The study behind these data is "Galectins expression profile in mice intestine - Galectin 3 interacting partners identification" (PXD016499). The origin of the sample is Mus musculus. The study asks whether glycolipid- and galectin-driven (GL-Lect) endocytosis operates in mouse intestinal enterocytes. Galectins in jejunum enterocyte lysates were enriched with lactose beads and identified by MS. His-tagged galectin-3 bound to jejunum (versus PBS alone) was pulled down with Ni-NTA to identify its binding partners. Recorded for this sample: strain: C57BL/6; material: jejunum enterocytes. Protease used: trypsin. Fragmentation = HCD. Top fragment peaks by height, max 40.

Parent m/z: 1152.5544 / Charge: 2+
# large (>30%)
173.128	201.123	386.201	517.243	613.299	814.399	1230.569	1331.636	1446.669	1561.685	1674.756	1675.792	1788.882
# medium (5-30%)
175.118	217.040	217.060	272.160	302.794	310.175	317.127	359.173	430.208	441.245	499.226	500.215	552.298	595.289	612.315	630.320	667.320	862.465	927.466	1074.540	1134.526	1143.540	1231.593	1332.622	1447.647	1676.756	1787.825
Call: TVANMLIDDTSSEIFDELYK (0.99)
Mods: none; Calculated monoisotopic mass: 2303.0879 Da; Share of listed intensity explained: 70%; Cleavages seen: 15 of 19; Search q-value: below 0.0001; Protein's organism: Mus musculus; Stretches of unproven order: T1-V2, S12-E13, E17-L18, Y19-K20
Ion assignments:
- y2, 310.175
- y4, 552.298
- y5, 667.320
- y6, 814.399
- y7, 927.466
- y9, 1143.540
- y10, 1230.569
- y11, 1331.636
- y12, 1446.669
- y13, 1561.685
- y14, 1674.756
- y15, 1787.825
- b2, 201.123
- b3, 272.160
- b4, 386.201
- b5, 517.243
- b6, 630.320
- b5-H2O, 499.226
- b5-NH3, 500.215
- b6-H2O, 612.315
- b6-NH3, 613.299
- a2, 173.128
- internal ANM, 317.127
- internal NML, 359.173
- internal ANML, 430.208